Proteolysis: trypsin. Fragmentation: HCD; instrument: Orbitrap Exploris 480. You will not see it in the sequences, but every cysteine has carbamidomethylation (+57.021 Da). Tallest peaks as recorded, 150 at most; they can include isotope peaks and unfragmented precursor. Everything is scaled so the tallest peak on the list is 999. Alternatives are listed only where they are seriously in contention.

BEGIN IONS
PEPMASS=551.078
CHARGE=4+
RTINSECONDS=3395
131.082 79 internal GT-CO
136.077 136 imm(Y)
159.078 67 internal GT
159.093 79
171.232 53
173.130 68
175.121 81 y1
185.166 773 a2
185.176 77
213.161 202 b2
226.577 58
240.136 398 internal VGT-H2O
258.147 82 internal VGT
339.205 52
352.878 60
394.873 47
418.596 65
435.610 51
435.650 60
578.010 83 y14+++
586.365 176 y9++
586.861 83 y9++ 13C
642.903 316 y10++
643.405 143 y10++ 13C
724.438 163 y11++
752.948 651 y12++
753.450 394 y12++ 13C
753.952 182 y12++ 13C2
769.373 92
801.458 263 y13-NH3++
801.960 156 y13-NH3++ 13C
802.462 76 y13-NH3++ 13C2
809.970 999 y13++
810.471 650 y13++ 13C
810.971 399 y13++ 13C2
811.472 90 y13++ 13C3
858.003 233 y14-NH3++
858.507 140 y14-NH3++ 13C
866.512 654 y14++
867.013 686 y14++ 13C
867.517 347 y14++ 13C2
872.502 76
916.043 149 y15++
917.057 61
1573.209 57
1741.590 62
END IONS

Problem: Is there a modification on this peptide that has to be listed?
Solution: No, nothing to report.

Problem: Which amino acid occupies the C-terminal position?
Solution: Arginine (R)

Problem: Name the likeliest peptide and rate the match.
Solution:
1. LVGTVLNGYLCLRKLVVQR	0.99

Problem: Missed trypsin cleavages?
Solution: 2, on the C-terminal side of R13 and K14.

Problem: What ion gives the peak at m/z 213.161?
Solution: Ion: b2. m/z: 213.161. Corresponds to the first 2 residues (LV), charge 1+.

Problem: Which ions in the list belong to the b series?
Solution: b2.

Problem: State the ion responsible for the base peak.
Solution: The peak at m/z 809.970 belongs to y13++, i.e. the last 13 residues (NGYLCLRKLVVQR), charge 2+.